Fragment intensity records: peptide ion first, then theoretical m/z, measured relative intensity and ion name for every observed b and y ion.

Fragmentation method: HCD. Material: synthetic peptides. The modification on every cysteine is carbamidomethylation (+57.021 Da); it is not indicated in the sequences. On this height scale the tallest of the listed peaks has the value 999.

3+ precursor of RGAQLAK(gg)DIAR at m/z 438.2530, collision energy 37
-----
(175.119 280) (y1),
(207.116 50) (b4^2),
(214.130 10) (b2),
(246.156 170) (y2),
(285.167 170) (b3),
(358.706 20) (y5^2),
(359.240 529) (y3),
(413.226 999) (b4),
(474.267 819) (y4),
(526.310 370) (b5),
(597.347 280) (b6),
(716.405 260) (y5),
(787.442 160) (y6),
(900.526 20) (y7)
-----

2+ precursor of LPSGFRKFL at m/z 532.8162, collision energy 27
-----
(211.144 40) (b2),
(279.170 20) (y2),
(427.748 60) (y7^2),
(467.269 90) (b8^2),
(476.274 999) (y8^2),
(710.435 10) (y5),
(767.456 60) (y6),
(786.462 20) (b7),
(854.488 270) (y7),
(951.541 110) (y8)
-----

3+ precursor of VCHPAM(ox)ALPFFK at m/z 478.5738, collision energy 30
-----
(147.113 140) (y1),
(221.128 80) (y3^2),
(260.106 10) (b2),
(269.655 90) (y4^2),
(283.131 140) (b5^2),
(294.181 400) (y2),
(356.649 370) (b6^2),
(392.167 100) (b7^2),
(397.165 190) (b3),
(441.250 120) (y3),
(448.710 10) (b8^2),
(519.278 80) (y9^2),
(538.302 999) (y4),
(565.255 130) (b5),
(587.807 10) (y10^2),
(651.386 80) (y5),
(667.823 130) (y11^2),
(712.291 140) (b6),
(722.424 110) (y6),
(783.328 400) (b7),
(869.459 40) (y7),
(896.412 40) (b8),
(940.496 10) (y8),
(1037.549 120) (y9)
-----

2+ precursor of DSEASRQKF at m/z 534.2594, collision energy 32
-----
(166.086 170) (y1),
(203.066 400) (b2),
(294.181 140) (y2),
(332.109 280) (b3),
(368.709 170) (y6^2),
(403.146 80) (b4),
(433.230 190) (y7^2),
(451.720 70) (b8^2),
(476.746 450) (y8^2),
(578.341 100) (y4),
(646.279 150) (b6),
(665.373 639) (y5),
(736.410 999) (y6),
(774.338 270) (b7),
(865.453 539) (y7),
(902.433 200) (b8),
(952.485 30) (y8)
-----

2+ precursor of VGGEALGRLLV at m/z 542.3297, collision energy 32
-----
(118.086 90) (y1),
(157.097 360) (b2),
(214.119 260) (b3),
(231.170 120) (y2),
(335.734 10) (y6^2),
(343.161 200) (b4),
(344.254 10) (y3),
(370.706 220) (b8^2),
(371.253 20) (y7^2),
(414.198 100) (b5),
(427.248 130) (b9^2),
(464.285 30) (y9^2),
(483.790 40) (b10^2),
(500.355 50) (y4),
(527.282 40) (b6),
(557.377 999) (y5),
(584.304 20) (b7),
(670.461 709) (y6),
(740.405 120) (b8),
(741.498 829) (y7),
(853.489 220) (b9),
(870.541 110) (y8),
(927.562 340) (y9),
(966.573 110) (b10),
(984.584 739) (y10)
-----

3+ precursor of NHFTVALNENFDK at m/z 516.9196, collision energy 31
-----
(147.113 150) (y1),
(252.109 320) (b2),
(262.140 130) (y2),
(335.669 30) (b6^2),
(383.672 20) (y6^2),
(399.178 270) (b3),
(409.208 180) (y3),
(440.214 30) (y7^2),
(500.225 420) (b4),
(513.754 10) (b9^2),
(523.251 310) (y4),
(599.294 420) (b5),
(652.294 340) (y5),
(670.331 999) (b6),
(766.337 929) (y6),
(783.415 100) (b7),
(879.421 250) (y7),
(950.458 90) (y8)
-----

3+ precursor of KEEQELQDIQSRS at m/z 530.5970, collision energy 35
-----
(106.050 30) (y1),
(239.124 20) (y4^2),
(258.145 40) (b2),
(262.151 60) (y2),
(295.666 40) (y5^2),
(322.648 60) (b5^2),
(349.183 330) (y3),
(353.180 30) (y6^2),
(379.190 20) (b6^2),
(387.187 50) (b3),
(417.209 10) (y7^2),
(443.219 10) (b7^2),
(477.242 999) (y4),
(500.733 20) (b8^2),
(515.246 140) (b4),
(590.326 390) (y5),
(644.289 619) (b5),
(705.353 819) (y6),
(757.373 280) (b6),
(833.411 310) (y7),
(885.431 30) (b7),
(1000.458 230) (b8)
-----

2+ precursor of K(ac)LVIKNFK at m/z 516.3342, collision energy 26
-----
(147.113 280) (y1),
(284.197 609) (b2),
(294.181 110) (y2),
(374.739 10) (y6^2),
(383.265 440) (b3),
(408.224 180) (y3),
(431.281 50) (y7^2),
(443.281 50) (b7^2),
(496.349 70) (b4),
(536.319 280) (y4),
(624.444 30) (b5),
(649.403 490) (y5),
(738.487 100) (b6),
(748.472 999) (y6),
(861.556 200) (y7),
(885.556 180) (b7)
-----

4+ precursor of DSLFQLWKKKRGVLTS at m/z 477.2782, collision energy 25
-----
(106.050 270) (y1),
(203.066 230) (b2),
(207.098 60) (y2),
(316.150 20) (b3),
(463.219 10) (b4),
(477.614 60) (b11^3),
(481.965 40) (y12^3),
(508.832 10) (y9^2),
(530.987 749) (y13^3),
(567.338 60) (b14^3),
(568.682 999) (y14^3),
(597.693 170) (y15^3),
(601.021 280) (b15^3),
(601.872 40) (y10^2),
(658.414 60) (y11^2),
(722.443 80) (y12^2),
(795.978 40) (y13^2),
(850.504 10) (b14^2)
-----

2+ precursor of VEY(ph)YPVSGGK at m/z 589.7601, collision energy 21
-----
(229.118 539) (b2),
(261.156 60) (y3),
(348.188 190) (y4),
(447.256 20) (y5),
(472.148 270) (b3),
(540.226 350) (y9^2),
(544.309 340) (y6),
(635.211 170) (b4),
(707.372 230) (y7),
(732.264 20) (b5),
(831.332 80) (b6),
(918.365 10) (b7),
(950.402 999) (y8),
(1079.444 140) (y9)
-----